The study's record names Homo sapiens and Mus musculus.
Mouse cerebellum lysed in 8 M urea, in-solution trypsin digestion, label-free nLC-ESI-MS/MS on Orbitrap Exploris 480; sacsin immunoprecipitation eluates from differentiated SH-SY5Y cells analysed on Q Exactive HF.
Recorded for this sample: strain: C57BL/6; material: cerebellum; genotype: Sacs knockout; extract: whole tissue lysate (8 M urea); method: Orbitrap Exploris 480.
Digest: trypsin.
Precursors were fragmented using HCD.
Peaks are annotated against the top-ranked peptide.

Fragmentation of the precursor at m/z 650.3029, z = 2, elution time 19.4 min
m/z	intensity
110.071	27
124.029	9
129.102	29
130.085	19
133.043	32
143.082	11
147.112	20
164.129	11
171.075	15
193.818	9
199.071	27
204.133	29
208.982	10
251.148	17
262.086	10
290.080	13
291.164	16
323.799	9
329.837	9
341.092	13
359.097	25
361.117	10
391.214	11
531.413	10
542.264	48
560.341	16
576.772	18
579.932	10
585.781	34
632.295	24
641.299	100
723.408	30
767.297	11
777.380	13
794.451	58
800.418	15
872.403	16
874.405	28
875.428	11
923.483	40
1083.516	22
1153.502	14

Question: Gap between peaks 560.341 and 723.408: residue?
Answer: The distance between the peaks is 163.067, which fits the residue mass of tyrosine (Y), 163.063.

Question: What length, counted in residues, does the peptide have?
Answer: Residue count: 11.

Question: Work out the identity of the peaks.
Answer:
- 147.11: y1 +K
- 204.13: y2 +G
- 291.16: y3 +S
- 560.34: y5 +RL
- 723.41: y6 +Y
- 794.45: y7 +A
- 923.48: y8 +E
- 1083.52: y9 +C[Carbamidomethyl]
- 542.26: y9++
- 585.78: y10++ +S
- 1153.50: b10
- 129.10: y1-H2O
- 130.09: y1-NH3
- 576.77: y10-H2O++
- 199.07: b2-H2O
- 359.10: b3-H2O
- 641.30: parent-H2O++
- 262.09: internal-C[Carbamidomethyl]E-CO
- 290.08: internal-C[Carbamidomethyl]E
- 361.12: internal-C[Carbamidomethyl]EA
- 133.04: Imm-C(cam)

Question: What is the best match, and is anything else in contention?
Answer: {"ESC[Carbamidomethyl]EAYRLSGK": "99%"}